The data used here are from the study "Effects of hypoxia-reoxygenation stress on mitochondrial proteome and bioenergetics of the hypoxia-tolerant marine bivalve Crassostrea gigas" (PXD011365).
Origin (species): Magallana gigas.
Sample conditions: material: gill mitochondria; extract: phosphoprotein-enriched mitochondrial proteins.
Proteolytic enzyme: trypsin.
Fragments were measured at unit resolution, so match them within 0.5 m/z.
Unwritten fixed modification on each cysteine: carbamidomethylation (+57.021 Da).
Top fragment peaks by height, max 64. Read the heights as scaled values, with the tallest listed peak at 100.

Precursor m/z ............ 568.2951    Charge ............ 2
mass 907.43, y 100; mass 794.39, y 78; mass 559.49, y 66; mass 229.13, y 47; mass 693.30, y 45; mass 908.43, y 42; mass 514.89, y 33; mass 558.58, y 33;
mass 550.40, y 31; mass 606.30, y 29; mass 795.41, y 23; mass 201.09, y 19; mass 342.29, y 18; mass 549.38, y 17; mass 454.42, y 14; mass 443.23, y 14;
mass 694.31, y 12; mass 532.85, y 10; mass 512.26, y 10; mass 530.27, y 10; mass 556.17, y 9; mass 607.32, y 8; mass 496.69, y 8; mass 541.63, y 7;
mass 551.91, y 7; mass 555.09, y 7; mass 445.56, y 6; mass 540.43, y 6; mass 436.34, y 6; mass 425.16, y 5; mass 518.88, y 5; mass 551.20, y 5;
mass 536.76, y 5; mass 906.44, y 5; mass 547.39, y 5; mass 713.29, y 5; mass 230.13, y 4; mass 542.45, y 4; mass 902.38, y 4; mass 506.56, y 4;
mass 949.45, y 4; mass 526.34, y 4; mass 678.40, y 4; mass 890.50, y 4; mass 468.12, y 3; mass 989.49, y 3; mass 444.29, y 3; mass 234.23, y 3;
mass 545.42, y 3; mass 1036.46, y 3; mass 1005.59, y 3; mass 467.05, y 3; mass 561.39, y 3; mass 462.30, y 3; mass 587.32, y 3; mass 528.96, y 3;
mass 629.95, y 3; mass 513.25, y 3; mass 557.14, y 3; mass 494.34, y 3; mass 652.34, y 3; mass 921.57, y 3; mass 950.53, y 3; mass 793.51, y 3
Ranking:
  VEITSGSDLSK (prob. 99%)
Molecular formula: C47H82N12O20
Mass error: -1.0 ppm
Intensity explained: 70%
Bond coverage: 9 of 10
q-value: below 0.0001
Protein match: 28S ribosomal protein S28, mitochondrial (A0A8W8NEB6)
Protein positions: 53-63
Species: Magallana gigas
Neutral mass: 1134.576 Da
Stretches of unproven order: D8-L9
Peak labels: 234.23 -> y2 | 462.30 -> y4 | 549.38 -> y5 | 606.30 -> y6 | 693.30 -> y7 | 794.39 -> y8 | 907.43 -> y9 | 454.42 -> y9^2 | 1036.46 -> y10 | 518.88 -> y10^2 | 229.13 -> b2 | 342.29 -> b3 | 443.23 -> b4 | 530.27 -> b5 | 587.32 -> b6 | 902.38 -> b9 | 989.49 -> b10 | 890.50 -> y9-NH3 | 425.16 -> b4-H2O | 512.26 -> b5-H2O | 201.09 -> a2 | 559.49 -> p-H2O^2 | 513.25 -> b5-H2O 13C | 607.32 -> y6 13C | 694.31 -> y7 13C | 795.41 -> y8 13C | 908.43 -> y9 13C